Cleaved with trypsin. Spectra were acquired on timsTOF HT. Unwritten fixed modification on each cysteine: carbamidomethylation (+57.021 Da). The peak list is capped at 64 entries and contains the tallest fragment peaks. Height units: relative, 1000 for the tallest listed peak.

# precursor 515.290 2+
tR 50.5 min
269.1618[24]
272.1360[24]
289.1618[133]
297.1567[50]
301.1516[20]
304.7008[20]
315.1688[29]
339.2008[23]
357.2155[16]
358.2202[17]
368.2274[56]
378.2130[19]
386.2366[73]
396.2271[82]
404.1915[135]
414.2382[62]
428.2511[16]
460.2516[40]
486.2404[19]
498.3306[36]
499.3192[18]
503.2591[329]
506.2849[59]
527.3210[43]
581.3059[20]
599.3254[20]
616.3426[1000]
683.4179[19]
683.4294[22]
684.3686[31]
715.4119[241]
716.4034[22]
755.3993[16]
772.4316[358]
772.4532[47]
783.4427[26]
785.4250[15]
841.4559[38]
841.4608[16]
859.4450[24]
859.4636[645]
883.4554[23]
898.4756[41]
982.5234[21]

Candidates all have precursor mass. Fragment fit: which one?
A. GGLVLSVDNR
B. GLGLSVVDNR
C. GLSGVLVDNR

C
b and y ion matches: 4 for A, 6 for B and 10 for C.

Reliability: near certain, 99%
Peak labels: y2 289.1618; y3 404.1915; y4 503.2591; y5 616.3426; y6 715.4119; y7 772.4316; y8 859.4636; b4 315.1688; b5 414.2382; b6 527.3210; y2-NH3 272.1360; y5-NH3 599.3254; y7-NH3 755.3993; y7-NH3++ 378.2130; y8-H2O 841.4559; b4-H2O 297.1567; b5-H2O 396.2271; parent-H2O++ 506.2849; internal LSGV 357.2155